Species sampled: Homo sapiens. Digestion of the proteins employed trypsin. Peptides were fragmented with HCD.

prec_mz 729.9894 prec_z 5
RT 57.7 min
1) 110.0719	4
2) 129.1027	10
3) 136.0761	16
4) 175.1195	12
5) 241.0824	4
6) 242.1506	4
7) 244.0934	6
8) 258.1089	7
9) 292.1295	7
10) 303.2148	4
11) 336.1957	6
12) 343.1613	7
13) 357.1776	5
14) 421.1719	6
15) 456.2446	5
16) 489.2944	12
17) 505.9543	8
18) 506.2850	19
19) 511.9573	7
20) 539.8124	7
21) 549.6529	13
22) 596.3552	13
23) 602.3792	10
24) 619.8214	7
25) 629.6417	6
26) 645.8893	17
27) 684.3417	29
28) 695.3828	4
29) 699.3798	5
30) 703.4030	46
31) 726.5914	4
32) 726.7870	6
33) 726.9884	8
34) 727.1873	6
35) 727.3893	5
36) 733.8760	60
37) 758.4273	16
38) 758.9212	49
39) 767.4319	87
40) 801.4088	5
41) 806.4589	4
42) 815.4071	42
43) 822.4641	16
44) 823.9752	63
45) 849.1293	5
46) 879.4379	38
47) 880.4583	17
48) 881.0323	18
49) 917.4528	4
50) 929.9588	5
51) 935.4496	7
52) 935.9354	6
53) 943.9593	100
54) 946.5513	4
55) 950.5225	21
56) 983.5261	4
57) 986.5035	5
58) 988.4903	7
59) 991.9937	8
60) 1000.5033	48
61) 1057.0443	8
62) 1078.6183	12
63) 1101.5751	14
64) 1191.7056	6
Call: GVGRDTLSMAIHEVYQELIQDVLKQGYLWKR (99%)
PTMs: none
Mass error: -0.9 ppm
Share of listed intensity explained: 89%
Source protein: Differentially expressed in FDCP 6 homolog (DEF6, Q9H4E7)
Position in protein: 196-226
Protein's organism: Homo sapiens
Neutral mass: 3644.911 Da
Residues whose order the peaks leave open: G1-L7, S8-M9, G26-Y27
Matched peaks: b17^2 at 943.96, y12^2 at 767.43, y13^2 at 823.98, b14^2 at 733.88, y12-17^2 at 758.92, b18^2 at 1000.50, y11^2 at 703.40, b15^2 at 815.41, b16^2 at 879.44, b13^2 at 684.34, y7 at 950.52, y10^2 at 645.89, immonium Y at 136.08, y6 at 822.46, y12-18^2 at 758.43, b11 at 1101.58, y13^3 at 549.65, y9^2 at 596.36, y1 at 175.12, y3 at 489.29, y8 at 1078.62, a2 at 129.10, y4 at 602.38, b19^2 at 1057.04, parent-17^5 M+2 at 726.99, b18-17^2 at 991.99, int. QDV at 343.16, y12^3 at 511.96, b12^2 at 619.82, b10 at 988.49, y8^2 at 539.81, int. YQ at 292.13, int. QE at 258.11, b17-17^2 at 935.45, parent-17^5 M+1 at 726.79, y9 at 1191.71, parent-17^5 M+3 at 727.19, b17^3 at 629.64, int. YQE at 421.17, int. QD at 244.09, b7 at 699.38, int. IQD at 357.18, y20^3 at 849.13, int. IQDV at 456.24, int. IQ at 242.15, y2 at 303.21, parent-17^5 at 726.59, b9 at 917.45, immonium H at 110.07